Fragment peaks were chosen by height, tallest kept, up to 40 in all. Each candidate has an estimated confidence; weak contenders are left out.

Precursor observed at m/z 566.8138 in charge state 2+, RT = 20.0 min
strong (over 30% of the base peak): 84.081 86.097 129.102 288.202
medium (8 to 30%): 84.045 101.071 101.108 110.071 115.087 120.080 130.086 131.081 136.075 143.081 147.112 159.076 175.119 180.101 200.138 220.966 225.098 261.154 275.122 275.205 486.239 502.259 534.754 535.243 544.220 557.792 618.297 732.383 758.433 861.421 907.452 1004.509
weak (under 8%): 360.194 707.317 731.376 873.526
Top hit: KAILTESENK
Reliability: 99%
Monoisotopic mass: 1131.6136 Da
Mass error: -0.4 ppm
Share of listed intensity explained: 39%
Protein: Golgin subfamily A member 4 (GOLGA4, Q13439)
Neutral mass: 1131.613 Da
Peak assignments: 129.102 is y1-H2O+, 84.081 is immonium K-NH3, 86.097 is immonium L/I, 147.112 is y1+, 130.086 is y1-NH3+, 200.138 is b2+, 101.108 is a1+, 261.154 is y2+, 84.045 is immonium E-H2O, 707.317 is y6+

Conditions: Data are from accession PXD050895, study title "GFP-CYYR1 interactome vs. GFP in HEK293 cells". Sample: Homo sapiens. The sample: strain: HEK293; material: cell lysate; extract: GFP-Trap affinity pull-down. Proteolysis: trypsin. Spectra were acquired by HCD fragmentation; the instrument was Q Exactive HF-X.